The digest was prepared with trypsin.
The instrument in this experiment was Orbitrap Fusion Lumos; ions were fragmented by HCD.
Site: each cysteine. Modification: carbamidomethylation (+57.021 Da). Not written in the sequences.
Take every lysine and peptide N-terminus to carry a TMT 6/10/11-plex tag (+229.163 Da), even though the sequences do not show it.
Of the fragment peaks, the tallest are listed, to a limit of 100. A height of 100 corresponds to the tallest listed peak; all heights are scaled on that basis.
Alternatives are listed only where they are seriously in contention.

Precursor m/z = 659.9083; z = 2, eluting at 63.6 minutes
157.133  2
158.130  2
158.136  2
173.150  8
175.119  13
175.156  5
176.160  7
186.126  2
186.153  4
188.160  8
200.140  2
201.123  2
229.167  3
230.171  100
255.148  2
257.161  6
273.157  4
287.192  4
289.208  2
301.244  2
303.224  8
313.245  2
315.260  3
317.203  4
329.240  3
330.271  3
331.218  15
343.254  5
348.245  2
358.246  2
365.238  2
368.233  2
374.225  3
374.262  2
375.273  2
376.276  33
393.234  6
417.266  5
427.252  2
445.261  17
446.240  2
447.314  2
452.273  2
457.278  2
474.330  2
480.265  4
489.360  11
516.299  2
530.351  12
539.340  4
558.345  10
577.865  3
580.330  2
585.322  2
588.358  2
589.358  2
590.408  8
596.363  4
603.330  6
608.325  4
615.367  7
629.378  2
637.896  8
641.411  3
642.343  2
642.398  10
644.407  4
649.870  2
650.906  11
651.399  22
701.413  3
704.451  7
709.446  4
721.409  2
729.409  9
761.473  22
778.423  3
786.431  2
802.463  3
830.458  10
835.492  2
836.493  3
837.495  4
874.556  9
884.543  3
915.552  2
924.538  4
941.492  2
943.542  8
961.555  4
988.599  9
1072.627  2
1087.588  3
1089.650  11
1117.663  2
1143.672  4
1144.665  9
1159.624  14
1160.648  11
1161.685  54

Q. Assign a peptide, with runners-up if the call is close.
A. TNLGNTLK (99%)

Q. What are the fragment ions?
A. whole tag at 230.171 | a1 at 303.224 | b1 at 331.218 | y1 at 376.276 | a2 at 417.266 | b2-H2O at 427.252 | b2 at 445.261 | y2 at 489.360 | a3 at 530.351 | b3 at 558.345 | y3 at 590.408 | b4 at 615.367 | prec-H2O^2+ at 650.906 | prec-NH3^2+ at 651.399 | a5 at 701.413 | y4 at 704.451 | b5 at 729.409 | y5 at 761.473 | a6 at 802.463 | b6 at 830.458 | y6 at 874.556 | a7 at 915.552 | b7 at 943.542 | y7 at 988.599

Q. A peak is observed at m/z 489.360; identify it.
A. Peak m/z 489.360 -> y2: the last 2 residues (LK), charge 1+.

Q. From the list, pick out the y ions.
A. y1, y2, y3, y4, y5, y6 and y7.

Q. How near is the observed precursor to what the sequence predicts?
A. The m/z should be 659.9084 in theory, so the error is -0.1 ppm.